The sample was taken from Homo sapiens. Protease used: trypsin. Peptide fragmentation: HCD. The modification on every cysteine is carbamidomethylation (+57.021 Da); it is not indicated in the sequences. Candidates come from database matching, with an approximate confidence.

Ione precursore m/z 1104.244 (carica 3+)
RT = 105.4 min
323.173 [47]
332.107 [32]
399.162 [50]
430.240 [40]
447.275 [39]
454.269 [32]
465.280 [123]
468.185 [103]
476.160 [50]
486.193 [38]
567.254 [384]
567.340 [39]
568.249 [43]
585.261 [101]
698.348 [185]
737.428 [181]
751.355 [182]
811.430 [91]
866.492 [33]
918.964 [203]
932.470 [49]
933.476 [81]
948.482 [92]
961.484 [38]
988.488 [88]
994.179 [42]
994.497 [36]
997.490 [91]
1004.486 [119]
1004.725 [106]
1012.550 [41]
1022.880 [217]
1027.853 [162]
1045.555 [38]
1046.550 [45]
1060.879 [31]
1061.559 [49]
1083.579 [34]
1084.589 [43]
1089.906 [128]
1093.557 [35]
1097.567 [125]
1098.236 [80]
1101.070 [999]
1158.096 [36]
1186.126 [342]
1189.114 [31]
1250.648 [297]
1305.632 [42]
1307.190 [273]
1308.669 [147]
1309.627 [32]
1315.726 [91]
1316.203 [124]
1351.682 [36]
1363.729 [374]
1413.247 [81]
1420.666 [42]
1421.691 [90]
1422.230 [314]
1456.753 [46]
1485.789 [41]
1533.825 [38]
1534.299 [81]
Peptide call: [Carbamyl]-SNPGSVIIEGLPPGIPFRKPCTFGSQNLER (0.90)
Modifications: carbamylation on the N-terminus
Species: Homo sapiens
Residues whose order the peaks leave open: S1-N2, P3-G4, P12-I15, P16-R30
Fragment annotation:
  918.964 y15(2+)
  1101.070 y19(2+)
  1186.126 y21(2+)
  1250.648 y22(2+)
  1307.190 y23(2+)
  1363.729 y24(2+)
  1413.247 y25(2+)
  1456.753 y26(2+)
  1533.825 y28(2+)
  1022.880 y28(3+)
  399.162 b4
  486.193 b5
  585.261 b6
  698.348 b7
  811.430 b8
  997.490 b10
  932.470 y8-18
  468.185 b5-18
  567.254 b6-18
  1093.557 b11-17
  1098.236 prec-18(3+)
  454.269 internal PGSVI